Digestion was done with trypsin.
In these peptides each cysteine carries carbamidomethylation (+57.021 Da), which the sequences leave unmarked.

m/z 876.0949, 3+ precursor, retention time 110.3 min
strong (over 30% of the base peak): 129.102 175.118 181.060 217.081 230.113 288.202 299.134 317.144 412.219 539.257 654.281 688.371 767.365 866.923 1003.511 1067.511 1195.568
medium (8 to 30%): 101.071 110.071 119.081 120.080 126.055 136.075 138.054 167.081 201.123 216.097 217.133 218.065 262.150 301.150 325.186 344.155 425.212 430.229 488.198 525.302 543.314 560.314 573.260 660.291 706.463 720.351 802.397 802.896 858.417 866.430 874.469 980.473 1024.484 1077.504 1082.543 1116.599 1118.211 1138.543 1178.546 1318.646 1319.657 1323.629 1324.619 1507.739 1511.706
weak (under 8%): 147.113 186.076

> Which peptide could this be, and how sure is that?
TQSILTQSQQSTQGASNVLN[Deamidated]NYSR
Probability correct: 0.95

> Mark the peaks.
  101.071 immonium Q
  136.075 immonium Y
  175.118 y1
  201.123 SI internal
  216.097 QS internal
  230.113 b2
  262.150 y2
  299.134 b3-H2O
  301.150 SNV internal
  317.144 b3
  344.155 QSQ internal
  412.219 b4-H2O
  425.212 y3
  430.229 b4
  525.302 b5-H2O
  539.257 y4
  543.314 b5
  654.281 y5
  767.365 y6
  866.430 y7
  980.473 y8
  1067.511 y9
  1138.543 y10
  1178.546 y11-NH3
  1195.568 y11
  1323.629 y12
  1511.706 y14